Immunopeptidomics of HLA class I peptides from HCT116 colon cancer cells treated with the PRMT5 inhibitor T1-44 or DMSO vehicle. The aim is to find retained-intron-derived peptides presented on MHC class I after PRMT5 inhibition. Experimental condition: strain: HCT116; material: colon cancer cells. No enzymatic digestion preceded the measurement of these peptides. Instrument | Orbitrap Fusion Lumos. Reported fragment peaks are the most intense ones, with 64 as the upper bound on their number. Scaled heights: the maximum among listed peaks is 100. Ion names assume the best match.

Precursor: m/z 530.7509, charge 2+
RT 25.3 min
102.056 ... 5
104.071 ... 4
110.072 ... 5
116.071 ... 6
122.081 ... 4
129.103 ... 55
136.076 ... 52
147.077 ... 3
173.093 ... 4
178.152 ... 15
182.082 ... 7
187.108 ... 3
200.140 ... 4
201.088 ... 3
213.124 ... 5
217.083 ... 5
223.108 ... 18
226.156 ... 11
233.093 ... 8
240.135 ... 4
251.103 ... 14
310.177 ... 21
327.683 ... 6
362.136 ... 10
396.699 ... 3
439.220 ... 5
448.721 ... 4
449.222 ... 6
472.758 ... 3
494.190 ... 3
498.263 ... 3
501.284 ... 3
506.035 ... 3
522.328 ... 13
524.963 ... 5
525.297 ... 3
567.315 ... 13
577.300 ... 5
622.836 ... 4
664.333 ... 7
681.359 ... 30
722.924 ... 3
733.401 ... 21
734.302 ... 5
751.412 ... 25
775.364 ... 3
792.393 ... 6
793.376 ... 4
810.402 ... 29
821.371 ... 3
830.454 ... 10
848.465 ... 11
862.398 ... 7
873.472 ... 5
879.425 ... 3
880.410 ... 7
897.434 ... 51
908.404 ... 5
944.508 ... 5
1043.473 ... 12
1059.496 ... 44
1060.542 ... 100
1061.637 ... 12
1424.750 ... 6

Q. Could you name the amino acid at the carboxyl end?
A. Residue: tyrosine (Y).

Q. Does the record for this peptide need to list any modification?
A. No, nothing to report.

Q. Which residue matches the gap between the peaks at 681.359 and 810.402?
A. That is a gap of 129.043, so it matches glutamate (E) (residue mass 129.043).

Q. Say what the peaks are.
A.
  102.06 imm. E
  136.08 imm. Y
  182.08 y1
  217.08 int SE
  223.11 a2
  233.09 b2-H2O
  251.10 b2
  310.18 y2
  362.14 b3-H2O
  396.70 y6-H2O²⁺
  439.22 y3
  449.22 y7²⁺
  494.19 b4
  567.32 y4
  664.33 y5-NH3
  681.36 y5
  734.30 b6-NH3
  792.39 y6-H2O
  793.38 y6-NH3
  810.40 y6
  862.40 b7-NH3
  879.43 b7
  880.41 y7-NH3
  897.43 y7

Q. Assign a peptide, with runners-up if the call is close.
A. YSENKEKY
Reliability: 0.99
Lower-ranked matches: none in contention